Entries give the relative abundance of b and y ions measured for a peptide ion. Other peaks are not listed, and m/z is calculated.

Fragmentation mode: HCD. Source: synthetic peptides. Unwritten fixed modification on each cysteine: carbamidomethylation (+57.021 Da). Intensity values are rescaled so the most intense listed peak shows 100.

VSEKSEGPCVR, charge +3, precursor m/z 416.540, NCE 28
175.12: 7 "y(1)"
187.11: 5 "b(2)"
266.14: 6 "y(4)(2+)"
266.14: 6 "b(5)(2+)"
274.19: 2 "y(2)"
294.65: 2 "y(5)(2+)"
434.22: 6 "y(3)"
466.73: 25 "y(8)(2+)"
531.26: 22 "y(9)(2+)"
531.27: 22 "y(4)"
574.77: 100 "y(10)(2+)"
588.29: 18 "y(5)"
717.33: 13 "y(6)"
717.34: 13 "b(7)"
804.37: 30 "y(7)"
932.46: 4 "y(8)"

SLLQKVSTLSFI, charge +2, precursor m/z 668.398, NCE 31
132.10: 27 "y(1)"
201.12: 64 "b(2)"
279.17: 100 "y(2)"
314.21: 23 "b(3)"
366.20: 14 "y(3)"
429.26: 3 "b(8)(2+)"
442.27: 15 "b(4)"
485.80: 4 "b(9)(2+)"
570.36: 9 "b(5)"
580.33: 7 "y(5)"
667.37: 2 "y(6)"
669.43: 23 "b(6)"
756.46: 17 "b(7)"
857.51: 26 "b(8)"
894.53: 16 "y(8)"
970.59: 17 "b(9)"
1022.59: 21 "y(9)"
1057.63: 29 "b(10)"
1135.67: 10 "y(10)"
1204.69: 6 "b(11)"

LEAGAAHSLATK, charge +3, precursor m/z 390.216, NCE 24
147.11: 10 "y(1)"
243.13: 22 "b(2)"
248.16: 6 "y(2)"
319.20: 3 "y(3)"
328.69: 7 "y(6)(2+)"
364.21: 9 "y(7)(2+)"
399.73: 9 "y(8)(2+)"
428.24: 28 "y(9)(2+)"
432.28: 1 "y(4)"
463.76: 100 "y(10)(2+)"
528.28: 29 "y(11)(2+)"
656.37: 11 "y(6)"
727.41: 6 "y(7)"
798.45: 3 "y(8)"
855.47: 5 "y(9)"

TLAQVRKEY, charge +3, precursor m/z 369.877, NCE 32
182.08: 47 "y(1)"
215.14: 11 "b(2)"
347.70: 14 "y(5)(2+)"
411.73: 15 "y(6)(2+)"
439.22: 9 "y(3)"
447.25: 68 "y(7)(2+)"
503.79: 9 "y(8)(2+)"
595.32: 29 "y(4)"
694.39: 100 "y(5)"
822.45: 48 "y(6)"
893.48: 35 "y(7)"

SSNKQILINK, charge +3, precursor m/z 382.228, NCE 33
147.11: 33 "y(1)"
175.07: 13 "b(2)"
261.16: 100 "y(2)"
289.11: 4 "b(3)"
374.24: 43 "y(3)"
417.21: 19 "b(4)"
428.78: 3 "y(7)(2+)"
485.81: 1 "y(8)(2+)"
487.32: 35 "y(4)"
545.27: 58 "b(5)"
600.41: 10 "y(5)"
658.35: 14 "b(6)"
728.47: 5 "y(6)"

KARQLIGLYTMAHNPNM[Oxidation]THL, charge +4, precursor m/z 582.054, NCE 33
132.10: 48 "y(1)"
200.14: 2 "b(2)"
242.65: 7 "b(4)(2+)"
269.16: 73 "y(2)"
299.20: 62 "b(5)(2+)"
316.15: 4 "y(5)(2+)"
355.74: 80 "b(6)(2+)"
356.24: 38 "b(3)"
364.67: 36 "y(6)(2+)"
370.21: 11 "y(3)"
384.25: 33 "b(7)(2+)"
421.69: 7 "y(7)(2+)"
440.79: 72 "b(8)(2+)"
482.55: 6 "y(12)(3+)"
484.30: 10 "b(4)"
490.22: 26 "y(8)(2+)"
495.28: 29 "b(13)(3+)"
517.24: 14 "y(4)"
522.32: 21 "b(9)(2+)"
525.74: 15 "y(9)(2+)"
533.29: 49 "b(14)(3+)"
572.85: 32 "b(10)(2+)"
576.94: 4 "y(15)(3+)"
591.26: 26 "y(10)(2+)"
597.38: 58 "b(5)"
603.66: 10 "b(16)(3+)"
631.29: 10 "y(5)"
638.37: 17 "b(11)(2+)"
641.79: 64 "y(11)(2+)"
652.67: 7 "b(17)(3+)"
673.88: 39 "b(12)(2+)"
686.35: 9 "b(18)(3+)"
710.47: 19 "b(6)"
723.32: 58 "y(12)(2+)"
728.34: 100 "y(6)"
733.04: 21 "y(19)(3+)"
742.41: 20 "b(13)(2+)"
767.49: 35 "b(7)"
779.86: 8 "y(13)(2+)"
799.44: 13 "b(14)(2+)"
808.37: 69 "y(14)(2+)"
842.38: 31 "y(7)"
864.91: 7 "y(15)(2+)"
880.57: 18 "b(8)"
979.44: 12 "y(8)"
1050.48: 11 "y(9)"

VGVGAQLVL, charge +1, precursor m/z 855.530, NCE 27
132.10: 1 "y(1)"
157.10: 1 "b(2)"
231.17: 2 "y(2)"
256.17: 2 "b(3)"
313.19: 9 "b(4)"
344.25: 1 "y(3)"
384.22: 11 "b(5)"
472.31: 10 "y(4)"
512.28: 37 "b(6)"
543.35: 1 "y(5)"
600.37: 1 "y(6)"
625.37: 100 "b(7)"
699.44: 3 "y(7)"
724.44: 49 "b(8)"
756.46: 2 "y(8)"

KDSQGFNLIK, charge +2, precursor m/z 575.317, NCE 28
147.11: 100 "y(1)"
244.13: 18 "b(2)"
260.20: 71 "y(2)"
445.72: 18 "b(8)(2+)"
691.41: 24 "y(6)"
777.35: 26 "b(7)"
890.44: 63 "b(8)"
906.50: 51 "y(8)"
1003.52: 29 "b(9)"
1021.53: 57 "y(9)"

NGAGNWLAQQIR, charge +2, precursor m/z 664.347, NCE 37
172.07: 43 "b(2)"
175.12: 30 "y(1)"
243.11: 28 "b(3)"
288.20: 11 "y(2)"
300.13: 6 "b(4)"
414.17: 1 "b(5)"
416.26: 16 "y(3)"
544.32: 26 "y(4)"
600.25: 2 "b(6)"
615.36: 100 "y(5)"
713.34: 1 "b(7)"
728.44: 78 "y(6)"
914.52: 34 "y(7)"
1028.56: 13 "y(8)"
1085.59: 39 "y(9)"
1156.62: 5 "y(10)"
1213.64: 1 "y(11)"

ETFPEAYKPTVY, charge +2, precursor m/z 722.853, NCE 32
182.08: 53 "y(1)"
231.10: 43 "b(2)"
281.15: 23 "y(2)"
378.17: 5 "b(3)"
382.20: 2 "y(3)"
385.71: 1 "y(6)(2+)"
421.23: 4 "y(7)(2+)"
475.22: 1 "b(4)"
479.25: 83 "y(4)"
534.27: 100 "y(9)(2+)"
604.26: 1 "b(5)"
607.34: 48 "y(5)"
607.81: 12 "y(10)(2+)"
675.30: 3 "b(6)"
770.41: 24 "y(6)"
838.36: 2 "b(7)"
841.45: 41 "y(7)"
966.46: 1 "b(8)"
970.49: 27 "y(8)"
1067.54: 65 "y(9)"
1164.56: 2 "b(10)"
1214.61: 5 "y(10)"
1263.63: 2 "b(11)"